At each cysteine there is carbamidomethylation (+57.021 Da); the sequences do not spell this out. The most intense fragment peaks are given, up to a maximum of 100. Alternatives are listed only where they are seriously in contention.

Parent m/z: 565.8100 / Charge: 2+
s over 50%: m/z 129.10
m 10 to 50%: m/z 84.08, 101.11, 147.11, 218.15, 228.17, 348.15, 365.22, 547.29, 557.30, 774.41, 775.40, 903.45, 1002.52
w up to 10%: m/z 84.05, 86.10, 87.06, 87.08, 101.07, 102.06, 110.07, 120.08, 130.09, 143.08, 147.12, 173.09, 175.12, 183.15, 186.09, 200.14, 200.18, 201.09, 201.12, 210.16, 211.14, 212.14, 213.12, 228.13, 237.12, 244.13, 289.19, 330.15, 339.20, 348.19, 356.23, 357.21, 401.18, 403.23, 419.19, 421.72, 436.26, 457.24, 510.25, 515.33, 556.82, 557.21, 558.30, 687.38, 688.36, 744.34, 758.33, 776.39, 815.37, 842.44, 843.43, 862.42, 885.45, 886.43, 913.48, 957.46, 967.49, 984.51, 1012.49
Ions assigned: 84.05 is Imm-Q-NH3, 84.08 is Imm-K-NH3, 86.10 is Imm-L/I, 87.06 is Imm-N, 101.07 is Imm-Q, 101.11 is a1, 129.10 is y1-H2O, 130.09 is y1-NH3, 143.08 is internal AA, 147.11 is y1, 186.09 is internal NA, 200.14 is y2-H2O, 200.18 is a2, 201.12 is y2-NH3, 210.16 is b2-H2O, 211.14 is b2-NH3, 218.15 is y2, 228.13 is internal VQ, 228.17 is b2, 289.19 is y3, 339.20 is b3-NH3, 356.23 is b3, 403.23 is y4, 421.72 is b8 2+, 457.24 is b9 2+, 557.30 is precursor-NH3 2+, 688.36 is y7, 775.40 is y8, 842.44 is b8, 885.45 is y9-H2O, 886.43 is y9-NH3, 903.45 is y9, 913.48 is b9, 967.49 is b10-NH3, 984.51 is b10, 1002.52 is y10
First choice: KVQSGN(deam)INAAK
Confidence: tentative, 60%
Other possibilities: KVQ(deam)SGNINAAK (doubtful, 35%); KVQSGNIN(deam)AAK (doubtful, 5%)
The fragments leave the site open.

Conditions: Source organism: Homo sapiens. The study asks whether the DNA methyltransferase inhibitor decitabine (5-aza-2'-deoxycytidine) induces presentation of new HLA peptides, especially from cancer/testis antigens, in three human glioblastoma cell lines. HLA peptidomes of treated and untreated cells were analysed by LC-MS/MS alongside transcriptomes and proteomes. Sample conditions: material: glioblastoma cell line cells. How were the ions fragmented? By HCD.